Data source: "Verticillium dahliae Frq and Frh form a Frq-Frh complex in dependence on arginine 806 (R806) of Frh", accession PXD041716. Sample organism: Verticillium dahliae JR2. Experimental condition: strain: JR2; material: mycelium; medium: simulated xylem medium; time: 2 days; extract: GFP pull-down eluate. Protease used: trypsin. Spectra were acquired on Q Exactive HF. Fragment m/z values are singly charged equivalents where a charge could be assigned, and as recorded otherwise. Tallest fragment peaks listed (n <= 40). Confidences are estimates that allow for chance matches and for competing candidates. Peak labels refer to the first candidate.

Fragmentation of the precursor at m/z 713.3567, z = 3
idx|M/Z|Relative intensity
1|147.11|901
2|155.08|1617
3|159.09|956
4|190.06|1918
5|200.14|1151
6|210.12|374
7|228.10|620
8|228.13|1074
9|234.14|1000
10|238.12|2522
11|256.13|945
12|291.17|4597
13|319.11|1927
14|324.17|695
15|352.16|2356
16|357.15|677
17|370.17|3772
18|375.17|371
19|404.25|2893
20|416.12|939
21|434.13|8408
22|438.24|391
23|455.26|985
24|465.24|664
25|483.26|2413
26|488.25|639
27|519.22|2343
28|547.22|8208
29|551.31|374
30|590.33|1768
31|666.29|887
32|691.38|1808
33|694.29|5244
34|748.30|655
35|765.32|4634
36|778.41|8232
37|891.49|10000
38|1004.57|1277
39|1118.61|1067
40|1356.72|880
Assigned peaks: 891.49 is y8 | 434.13 is b3 | 778.41 is y7 | 547.22 is b4 | 694.29 is b5 | 765.32 is b6 | 291.17 is y3 | 370.17 is internal-PGTN | 404.25 is y4 | 238.12 is internal-PGT-H2O | 483.26 is internal-PGTNI | 519.22 is a4 | 319.11 is b2 | 190.06 is a1 | 691.38 is y6 | 590.33 is y5 | 155.08 is internal-PG | 1004.57 is y9 | 200.14 is internal-NI-CO | 228.13 is internal-NI | 1118.61 is y10 | 234.14 is y2 | 159.09 is W immonium | 256.13 is internal-PGT | 416.12 is b3-H2O | 147.11 is y1 | 666.29 is a5 | 1356.72 is y13-NH3 | 357.15 is internal-STW-H2O | 488.25 is internal-LSTW | 375.17 is internal-STW
Top hit: (cam)-C(cam)TDIFAPGTNILSTWIGSK - 75%
Observed mass: 2137.048 Da